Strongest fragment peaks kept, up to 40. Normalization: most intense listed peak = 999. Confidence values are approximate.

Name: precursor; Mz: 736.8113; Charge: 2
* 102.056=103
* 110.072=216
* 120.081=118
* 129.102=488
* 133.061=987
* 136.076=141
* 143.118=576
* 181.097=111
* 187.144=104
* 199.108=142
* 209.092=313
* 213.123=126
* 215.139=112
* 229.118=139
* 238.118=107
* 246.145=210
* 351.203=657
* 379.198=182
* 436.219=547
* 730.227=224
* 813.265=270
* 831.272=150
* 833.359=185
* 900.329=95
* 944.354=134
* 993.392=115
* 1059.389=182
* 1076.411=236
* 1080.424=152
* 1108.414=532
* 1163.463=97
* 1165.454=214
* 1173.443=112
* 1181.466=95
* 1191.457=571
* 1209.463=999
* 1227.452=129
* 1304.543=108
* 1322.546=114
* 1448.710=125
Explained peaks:
* 133.061 = y1
* 246.145 = y2
* 1076.411 = y9
* 1227.452 = b11
* 229.118 = y2-NH3
* 1059.389 = y9-NH3
* 209.092 = b2-H2O
* 379.198 = b4-H2O
* 436.219 = b5-H2O
* 833.359 = b8-H2O
* 993.392 = b9-H2O
* 1108.414 = b10-H2O
* 1209.463 = b11-H2O
* 1322.546 = b12-H2O
* 102.056 = a1
* 199.108 = a2
* 187.144 = internal-TL-CO
* 215.139 = internal-TL
* 110.072 = imm. H
Leading candidate: EPGLGMEHC(cam)DTLN - probable
PTMs: carbamidomethylation on C9 | Calculated mass: 1471.6072 Da | Precursor mass error: +0.6 ppm | Explained intensity: 54% | Bond coverage: 3 of 12 | Protein: Calponin-1 (Cnn1, Q08091) | Protein's organism: Mus musculus

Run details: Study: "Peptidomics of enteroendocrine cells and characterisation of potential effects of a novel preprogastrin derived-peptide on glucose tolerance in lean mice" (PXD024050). The biological material was derived from Mus musculus. Was there a digestion step? No, the peptides were measured without protease treatment. What were the spectra measured on? Q Exactive.